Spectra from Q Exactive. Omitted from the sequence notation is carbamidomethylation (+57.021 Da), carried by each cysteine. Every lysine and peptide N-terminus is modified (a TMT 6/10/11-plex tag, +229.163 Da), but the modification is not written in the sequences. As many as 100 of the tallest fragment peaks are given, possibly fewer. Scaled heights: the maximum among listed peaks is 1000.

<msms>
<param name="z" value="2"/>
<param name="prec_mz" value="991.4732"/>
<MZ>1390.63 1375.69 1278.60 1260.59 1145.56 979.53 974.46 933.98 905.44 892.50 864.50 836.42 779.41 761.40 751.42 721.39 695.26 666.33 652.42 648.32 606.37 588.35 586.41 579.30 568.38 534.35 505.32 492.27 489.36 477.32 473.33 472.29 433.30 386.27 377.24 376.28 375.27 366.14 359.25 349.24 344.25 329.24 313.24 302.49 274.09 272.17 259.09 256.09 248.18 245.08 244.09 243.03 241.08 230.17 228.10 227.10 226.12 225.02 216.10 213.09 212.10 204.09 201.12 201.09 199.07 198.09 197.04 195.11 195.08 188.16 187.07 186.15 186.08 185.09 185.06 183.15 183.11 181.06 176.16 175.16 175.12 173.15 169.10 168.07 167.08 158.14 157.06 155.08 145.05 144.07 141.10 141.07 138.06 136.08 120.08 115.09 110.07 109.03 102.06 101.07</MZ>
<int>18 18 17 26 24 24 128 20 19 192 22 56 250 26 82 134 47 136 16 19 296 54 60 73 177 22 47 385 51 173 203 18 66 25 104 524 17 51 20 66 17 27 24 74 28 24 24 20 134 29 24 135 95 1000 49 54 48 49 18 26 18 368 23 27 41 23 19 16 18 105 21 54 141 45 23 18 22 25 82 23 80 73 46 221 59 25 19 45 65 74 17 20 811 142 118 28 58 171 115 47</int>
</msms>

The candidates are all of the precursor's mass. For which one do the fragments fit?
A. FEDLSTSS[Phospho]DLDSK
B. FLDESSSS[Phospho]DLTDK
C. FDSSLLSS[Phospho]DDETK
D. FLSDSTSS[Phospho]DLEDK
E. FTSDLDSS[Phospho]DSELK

C
In terms of matched b and y ions, the counts are 2 for A, 3 for B, 12 for C, 3 for D and 3 for E.

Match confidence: highly likely, 90%
Close rivals: FDSSLLS[Phospho]SDDETK (less likely, 5%)
Fragment ions for the leading candidate: {"376.28": "y1", "477.32": "y2", "606.37": "y3", "721.39": "y4", "836.42": "y5", "377.24": "b1", "492.27": "b2", "579.30": "b3", "666.33": "b4", "779.41": "b5", "892.50": "b6", "979.53": "b7", "359.25": "y1-NH3", "588.35": "y3-H2O", "905.44": "y6-H3PO4", "648.32": "b4-H2O", "761.40": "b5-H2O", "1278.60": "b10-H3PO4", "349.24": "a1", "751.42": "a5", "864.50": "a6", "102.06": "E immonium", "120.08": "F immonium", "230.17": "intact tag"}